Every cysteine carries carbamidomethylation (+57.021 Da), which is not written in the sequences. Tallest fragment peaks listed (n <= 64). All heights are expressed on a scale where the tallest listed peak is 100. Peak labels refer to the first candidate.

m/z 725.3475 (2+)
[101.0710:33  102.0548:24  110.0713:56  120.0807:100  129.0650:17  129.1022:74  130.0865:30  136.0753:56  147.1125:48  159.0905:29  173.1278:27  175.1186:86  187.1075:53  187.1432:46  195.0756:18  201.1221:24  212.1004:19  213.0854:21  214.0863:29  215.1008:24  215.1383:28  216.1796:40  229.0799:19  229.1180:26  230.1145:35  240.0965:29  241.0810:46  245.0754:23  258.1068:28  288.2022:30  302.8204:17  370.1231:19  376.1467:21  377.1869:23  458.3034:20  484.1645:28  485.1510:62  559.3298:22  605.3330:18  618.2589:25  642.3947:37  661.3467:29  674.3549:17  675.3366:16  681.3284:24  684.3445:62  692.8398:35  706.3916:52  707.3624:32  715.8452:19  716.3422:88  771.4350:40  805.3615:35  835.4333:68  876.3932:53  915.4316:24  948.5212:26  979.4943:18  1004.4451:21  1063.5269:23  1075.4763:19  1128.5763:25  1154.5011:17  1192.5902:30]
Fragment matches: prec-H2O(2+) = 716.3422, y1 = 175.1186, y7 = 835.4333, b4-NH3 = 485.1510, y6 = 706.3916, b2-NH3 = 241.0810, y7-CH4SO = 771.4350, y6-CH4SO = 642.3947, a2 = 230.1145, a1 = 101.0710, y10 = 1192.5902, y2 = 288.2022, b2-H2O = 240.0965, b2 = 258.1068, b4-H2O = 484.1645, y8 = 948.5212, immonium E = 102.0548, y9 = 1063.5269, y4 = 458.3034, b3-NH3 = 370.1231, y5 = 605.3330
Putative peptide: QEEDLETM(+15.99)AVLR
How sure: high
Mods: oxidation on M8; Molecular formula: C59H100N16O24S; Theoretical neutral mass: 1448.6817 Da; Precursor error: -0.9 ppm; Bond coverage: 9 of 11; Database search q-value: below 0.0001; Species: Mus musculus; Measured neutral mass: 1448.680 Da; Residues whose order the peaks leave open: Q1-E2, A9-V10

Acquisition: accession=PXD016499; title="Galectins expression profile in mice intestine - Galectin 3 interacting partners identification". Derived from Mus musculus. Peptides were produced with trypsin as the protease. MS/MS fragmentation: HCD.